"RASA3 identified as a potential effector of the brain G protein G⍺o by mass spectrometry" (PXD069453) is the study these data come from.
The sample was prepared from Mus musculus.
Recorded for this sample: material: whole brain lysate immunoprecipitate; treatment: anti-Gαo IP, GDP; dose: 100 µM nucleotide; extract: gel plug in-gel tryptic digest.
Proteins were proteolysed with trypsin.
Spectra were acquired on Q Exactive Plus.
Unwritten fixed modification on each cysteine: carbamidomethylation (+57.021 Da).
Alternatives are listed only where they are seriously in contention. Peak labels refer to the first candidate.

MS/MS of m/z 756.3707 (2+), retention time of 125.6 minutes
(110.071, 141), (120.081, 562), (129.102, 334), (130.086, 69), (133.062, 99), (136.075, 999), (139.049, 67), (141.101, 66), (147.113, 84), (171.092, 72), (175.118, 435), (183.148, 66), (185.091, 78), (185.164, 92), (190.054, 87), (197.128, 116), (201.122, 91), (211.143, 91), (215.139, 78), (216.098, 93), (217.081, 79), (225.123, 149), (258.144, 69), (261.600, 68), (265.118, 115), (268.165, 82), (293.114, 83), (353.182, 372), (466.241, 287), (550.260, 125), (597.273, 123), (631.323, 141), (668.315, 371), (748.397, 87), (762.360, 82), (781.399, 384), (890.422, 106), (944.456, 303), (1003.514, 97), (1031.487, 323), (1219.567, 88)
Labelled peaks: 175.118: y1, 466.241: y3, 597.273: y4, 668.315: y5, 781.399: y6, 944.456: y7, 1031.487: y8, 225.123: b2, 353.182: b3, 550.260: b5-H2O, 197.128: a2, 216.098: internal-QS, 136.075: immonium Y
First choice: (-17.03)-QLQQSYLAMYQR (confident)
Modified residues: cyclisation to pyroglutamate on the N-terminus
Molecular formula: C67H102N18O20S
Precursor error: +2.0 ppm
Explained intensity: 56%
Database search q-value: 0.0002
Taxon: Mus musculus
Neutral mass: 1510.727 Da
Residues the ladder does not order: Q1-L2, Y10-Q11